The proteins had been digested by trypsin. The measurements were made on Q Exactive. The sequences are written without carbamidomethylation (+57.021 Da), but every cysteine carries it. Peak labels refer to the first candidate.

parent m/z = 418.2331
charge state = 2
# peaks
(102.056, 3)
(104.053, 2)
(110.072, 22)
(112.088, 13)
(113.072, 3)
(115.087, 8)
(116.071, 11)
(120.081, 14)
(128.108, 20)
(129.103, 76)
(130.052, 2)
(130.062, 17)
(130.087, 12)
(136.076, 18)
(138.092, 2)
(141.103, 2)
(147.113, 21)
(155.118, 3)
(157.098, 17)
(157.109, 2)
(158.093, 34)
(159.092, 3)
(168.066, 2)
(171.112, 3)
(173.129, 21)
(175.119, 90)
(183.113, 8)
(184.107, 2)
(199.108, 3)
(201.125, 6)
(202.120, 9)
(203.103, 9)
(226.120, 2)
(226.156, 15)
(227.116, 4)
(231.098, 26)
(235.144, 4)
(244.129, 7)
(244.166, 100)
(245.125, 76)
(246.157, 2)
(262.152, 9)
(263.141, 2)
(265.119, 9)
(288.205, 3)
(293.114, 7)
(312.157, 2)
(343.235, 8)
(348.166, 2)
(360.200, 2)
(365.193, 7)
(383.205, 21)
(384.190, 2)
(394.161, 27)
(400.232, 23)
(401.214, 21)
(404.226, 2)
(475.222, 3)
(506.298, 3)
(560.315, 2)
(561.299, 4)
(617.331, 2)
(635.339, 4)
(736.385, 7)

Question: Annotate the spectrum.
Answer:
y2: 244.166
y1-H2O: 129.103
internal TEY: 394.161
y1: 147.113
a2: 173.129
Imm-Y: 136.076
y2-H2O: 226.156
y1-NH3: 130.087
y3: 343.235
b2-H2O: 183.113
y6: 736.385
b2: 201.125
y5: 635.339
Imm-E: 102.056
y4: 506.298
b4-H2O: 475.222
y5-H2O: 617.331
b3-H2O: 312.157

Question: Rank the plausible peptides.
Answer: VTEYVPK - 0.99

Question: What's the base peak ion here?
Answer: m/z 244.166 is identified as y2, representing the last 2 residues (PK), charge 1+.

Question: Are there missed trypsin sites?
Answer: None were missed.

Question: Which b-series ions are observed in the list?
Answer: b2.